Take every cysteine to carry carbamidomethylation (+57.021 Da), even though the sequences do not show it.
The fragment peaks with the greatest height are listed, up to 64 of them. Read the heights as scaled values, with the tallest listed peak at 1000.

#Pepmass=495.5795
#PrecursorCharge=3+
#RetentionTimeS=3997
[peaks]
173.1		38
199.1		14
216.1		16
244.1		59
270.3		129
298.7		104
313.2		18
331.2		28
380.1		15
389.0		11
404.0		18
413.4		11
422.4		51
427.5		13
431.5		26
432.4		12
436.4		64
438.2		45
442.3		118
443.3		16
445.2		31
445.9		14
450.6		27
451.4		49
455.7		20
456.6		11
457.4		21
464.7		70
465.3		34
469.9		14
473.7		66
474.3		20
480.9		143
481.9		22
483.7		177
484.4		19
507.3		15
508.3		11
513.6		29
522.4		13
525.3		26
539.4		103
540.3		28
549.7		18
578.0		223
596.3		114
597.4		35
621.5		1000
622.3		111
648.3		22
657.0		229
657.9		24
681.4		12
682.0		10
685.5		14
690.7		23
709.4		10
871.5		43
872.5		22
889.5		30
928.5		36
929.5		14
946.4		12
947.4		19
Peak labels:
- 442.3: y4
- 539.4: y5
- 270.3: y5(2+)
- 596.3: y6
- 298.7: y6(2+)
- 480.9: y10(2+)
- 578.0: y12(2+)
- 621.5: y13(2+)
- 657.0: y14(2+)
- 173.1: b2
- 244.1: b3
- 331.2: b4
- 525.3: b6
- 889.5: b10
- 445.2: b10(2+)
- 946.4: b11
- 473.7: b11(2+)
- 871.5: b10-18
- 436.4: b10-18(2+)
- 928.5: b11-18
- 443.3: y4 isotope
- 540.3: y5 isotope
- 597.4: y6 isotope
- 872.5: b10-18 isotope
- 929.5: b11-18 isotope
Proposed peptide: DGASGHPGPIGPP[Oxidation]GPR - leaning

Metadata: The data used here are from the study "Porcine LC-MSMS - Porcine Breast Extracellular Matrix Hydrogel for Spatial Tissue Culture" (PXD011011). Species of origin: Sus scrofa domesticus. enzyme=trypsin. Data were collected on LTQ Orbitrap Elite. The fragment scans are low resolution (about ±0.5 m/z).